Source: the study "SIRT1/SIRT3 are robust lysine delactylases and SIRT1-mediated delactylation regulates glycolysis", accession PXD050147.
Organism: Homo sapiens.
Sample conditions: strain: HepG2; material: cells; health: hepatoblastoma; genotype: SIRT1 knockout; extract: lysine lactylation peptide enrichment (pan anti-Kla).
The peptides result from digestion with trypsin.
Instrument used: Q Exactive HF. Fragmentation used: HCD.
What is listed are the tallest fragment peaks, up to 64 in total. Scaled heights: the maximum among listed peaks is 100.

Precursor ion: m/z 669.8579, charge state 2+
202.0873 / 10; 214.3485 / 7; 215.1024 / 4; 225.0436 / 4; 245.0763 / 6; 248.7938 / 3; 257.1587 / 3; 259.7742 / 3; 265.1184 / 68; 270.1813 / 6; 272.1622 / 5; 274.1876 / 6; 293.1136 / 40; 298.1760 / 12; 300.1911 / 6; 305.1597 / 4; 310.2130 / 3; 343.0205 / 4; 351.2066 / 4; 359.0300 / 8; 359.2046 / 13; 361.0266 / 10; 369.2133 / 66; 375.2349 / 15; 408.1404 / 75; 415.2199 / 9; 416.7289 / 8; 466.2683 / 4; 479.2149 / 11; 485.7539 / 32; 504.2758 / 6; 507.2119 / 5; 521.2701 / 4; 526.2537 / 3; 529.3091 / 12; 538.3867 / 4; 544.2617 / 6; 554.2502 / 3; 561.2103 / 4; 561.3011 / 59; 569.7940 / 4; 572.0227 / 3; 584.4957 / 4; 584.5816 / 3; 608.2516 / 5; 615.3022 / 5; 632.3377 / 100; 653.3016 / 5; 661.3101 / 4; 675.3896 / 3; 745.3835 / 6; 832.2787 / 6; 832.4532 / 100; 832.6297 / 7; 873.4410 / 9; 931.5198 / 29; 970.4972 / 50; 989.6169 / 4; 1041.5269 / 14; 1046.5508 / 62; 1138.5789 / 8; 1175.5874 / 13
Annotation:
| m/z | ion |
|---|---|
| 270.1813 | a2 |
| 298.1760 | b2 |
| 351.2066 | b3-18 |
| 359.2046 | y3 |
| 369.2133 | b3 |
| 466.2683 | b4 |
| 485.7539 | y10^2+ |
| 521.2701 | y11^2+ |
| 529.3091 | y5 |
| 569.7940 | y12^2+ |
| 745.3835 | y7 |
| 873.4410 | y9 |
| 970.4972 | y10 |
| 1041.5269 | y11 |
| 1138.5789 | y12 |
Possible sequences:
1. K(lac)PAPGATDAVPSR (confidence 0.75)
Observed mass: 1337.701 Da